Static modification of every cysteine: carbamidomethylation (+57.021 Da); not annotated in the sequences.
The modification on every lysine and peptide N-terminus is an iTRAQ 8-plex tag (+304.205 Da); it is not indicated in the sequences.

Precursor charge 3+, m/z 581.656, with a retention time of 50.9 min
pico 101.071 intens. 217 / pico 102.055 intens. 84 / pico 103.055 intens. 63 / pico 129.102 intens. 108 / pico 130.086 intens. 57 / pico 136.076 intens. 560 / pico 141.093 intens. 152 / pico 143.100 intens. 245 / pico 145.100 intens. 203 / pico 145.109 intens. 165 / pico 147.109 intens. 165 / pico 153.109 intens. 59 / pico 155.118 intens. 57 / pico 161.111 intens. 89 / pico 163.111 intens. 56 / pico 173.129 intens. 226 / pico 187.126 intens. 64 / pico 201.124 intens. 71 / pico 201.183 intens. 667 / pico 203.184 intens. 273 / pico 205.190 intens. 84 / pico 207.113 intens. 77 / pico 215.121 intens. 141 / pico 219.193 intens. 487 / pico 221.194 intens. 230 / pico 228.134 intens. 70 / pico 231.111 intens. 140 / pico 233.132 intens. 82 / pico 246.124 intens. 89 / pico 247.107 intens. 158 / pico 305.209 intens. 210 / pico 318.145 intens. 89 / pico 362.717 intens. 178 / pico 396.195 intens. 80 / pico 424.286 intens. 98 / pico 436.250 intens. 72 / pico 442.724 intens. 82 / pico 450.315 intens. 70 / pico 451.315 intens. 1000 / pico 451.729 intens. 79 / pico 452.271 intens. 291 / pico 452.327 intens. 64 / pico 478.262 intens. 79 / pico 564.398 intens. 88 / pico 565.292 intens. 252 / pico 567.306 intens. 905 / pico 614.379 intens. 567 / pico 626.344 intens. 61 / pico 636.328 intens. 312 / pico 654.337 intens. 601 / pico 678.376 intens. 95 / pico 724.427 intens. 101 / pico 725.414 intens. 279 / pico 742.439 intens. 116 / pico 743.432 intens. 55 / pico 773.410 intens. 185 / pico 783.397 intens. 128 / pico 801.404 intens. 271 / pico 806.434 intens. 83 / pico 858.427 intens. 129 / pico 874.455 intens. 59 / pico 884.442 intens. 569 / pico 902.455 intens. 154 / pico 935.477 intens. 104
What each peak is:
immonium Q: 101.071
immonium Y: 136.076
int TV-CO: 173.129
int TV: 201.124
int VQ: 228.134
whole tag: 305.209
a1: 424.286
y1: 451.315
b2: 567.306
y2: 614.379
a3: 626.344
b3-H2O: 636.328
b3: 654.337
y3-H2O: 724.427
y3-NH3: 725.414
y3: 742.439
a4: 773.410
b4-H2O: 783.397
b4: 801.404
a5: 874.455
b5-H2O: 884.442
b5: 902.455
ID: FDSFTVQYK
Confidence in the match: confident, 99%
Modified residues: only the fixed ones | Monoisotopic mass: 1741.9500 Da | Bonds covered: 7 of 8 | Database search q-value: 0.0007 | Protein: Tenascin-X (TNXB, P22105) | Precursor neutral mass: 1741.946 Da

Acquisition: The sample derives from Homo sapiens. The study looks for proteins that differ in uterosacral ligament connective tissue between women with pelvic organ prolapse and control women. Tissue from four prolapse patients and four controls was labelled with iTRAQ, and the labelled samples were pooled and analysed together; candidates were checked by western blot. Recorded for this sample: material: uterosacral ligament connective tissue. Peptides were produced with trypsin as the protease. Measured on Q Exactive.